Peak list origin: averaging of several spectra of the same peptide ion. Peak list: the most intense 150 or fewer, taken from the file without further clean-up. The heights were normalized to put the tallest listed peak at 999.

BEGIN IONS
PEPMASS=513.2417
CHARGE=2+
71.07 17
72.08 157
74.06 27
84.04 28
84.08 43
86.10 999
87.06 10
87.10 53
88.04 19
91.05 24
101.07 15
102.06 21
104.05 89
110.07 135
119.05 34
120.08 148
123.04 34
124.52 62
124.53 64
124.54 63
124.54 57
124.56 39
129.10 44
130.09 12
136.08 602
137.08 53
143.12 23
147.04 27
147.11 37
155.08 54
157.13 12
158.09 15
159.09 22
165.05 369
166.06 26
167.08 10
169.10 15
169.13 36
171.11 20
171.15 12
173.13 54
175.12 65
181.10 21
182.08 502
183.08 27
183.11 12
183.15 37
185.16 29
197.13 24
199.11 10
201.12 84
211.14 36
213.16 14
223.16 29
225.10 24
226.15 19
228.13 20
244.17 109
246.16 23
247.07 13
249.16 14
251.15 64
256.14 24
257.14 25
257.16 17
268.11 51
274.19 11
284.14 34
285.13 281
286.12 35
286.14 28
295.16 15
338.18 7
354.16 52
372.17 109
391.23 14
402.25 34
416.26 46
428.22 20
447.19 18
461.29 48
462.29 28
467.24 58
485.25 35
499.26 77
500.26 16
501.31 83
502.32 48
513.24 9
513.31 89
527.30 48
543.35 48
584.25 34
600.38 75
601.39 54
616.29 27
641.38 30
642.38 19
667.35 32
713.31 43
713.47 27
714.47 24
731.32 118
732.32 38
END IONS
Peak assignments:
182.08  y1
295.16  y2
285.13  b2
372.17  b3
485.25  b4
616.29  b5
731.32  b6
354.16  b3-H2O
467.24  b4-H2O
713.31  b6-H2O
257.14  a2
513.24  prec++
173.13  int(SI-CO)
183.11  int(SI-H2O)
201.12  int(SI)
225.10  int(HS)
247.07  int(MD)
338.18  int(HSI)
447.19  int(SIMD)
86.10  imm. L/I
88.04  imm. D
104.05  imm. M
110.07  imm. H
120.08  imm. F
136.08  imm. Y
87.10  imm. L/I iso1
137.08  imm. Y iso1
183.08  y1 iso1
286.14  b2 iso1
732.32  b6 iso1
First choice: FHSIMDIY
Conf.: 0.99
Modified residues: none | Formula: C48H68N10O13S | Share of listed intensity explained: 55% | From protein: Bifunctional (p)ppGpp synthase/hydrolase SpoT (spoT, P0AG24) | Protein positions: 254-261 | Protein's organism: Escherichia coli | Stretches of unproven order: F1-H2

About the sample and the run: Origin (species): Escherichia coli. Fragmentation was carried out by HCD.